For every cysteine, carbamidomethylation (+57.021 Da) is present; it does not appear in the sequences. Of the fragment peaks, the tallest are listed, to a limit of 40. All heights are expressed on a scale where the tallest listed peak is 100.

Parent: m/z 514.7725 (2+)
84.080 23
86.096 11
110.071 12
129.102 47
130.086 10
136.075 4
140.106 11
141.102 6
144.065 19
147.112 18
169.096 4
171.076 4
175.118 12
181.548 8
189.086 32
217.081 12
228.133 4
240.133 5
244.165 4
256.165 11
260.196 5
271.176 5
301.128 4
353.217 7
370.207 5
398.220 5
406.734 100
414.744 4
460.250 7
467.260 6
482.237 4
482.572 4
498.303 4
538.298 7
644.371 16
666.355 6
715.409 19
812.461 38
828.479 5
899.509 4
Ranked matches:
1) DTPAK(prop)NAQK	90%
Modified residues: propionylation on K5
Formula: C43H73N13O16
Precursor error: +0.6 ppm
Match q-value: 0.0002
Measured neutral mass: 1027.530 Da
Residues the ladder does not order: D1-T2, N6-Q8
Fragment annotation: 406.734 y(7) 2+, 129.102 y(1)-H2O, 812.461 y(7), 189.086 a(2), 84.080 imm(K-NH3), 715.409 y(6), 147.112 y(1), 644.371 y(5), 217.081 b(2), 256.165 int. AK(prop), 130.086 y(1)-NH3, 538.298 int. PAK(prop)NA, 460.250 y(4), 353.217 int. PAK(prop), 467.260 int. PAK(prop)N, 141.102 int. PA-CO, 666.355 int. PAK(prop)NAQ, 398.220 y(7)-NH3 2+, 370.207 int. AK(prop)N, 169.096 int. PA

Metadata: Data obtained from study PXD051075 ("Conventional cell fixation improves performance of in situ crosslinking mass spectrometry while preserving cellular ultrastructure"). The study covers Escherichia coli and Homo sapiens. The proteins underwent trypsin digestion. Mass spectrometer: Orbitrap Eclipse. Fragmentation method: HCD.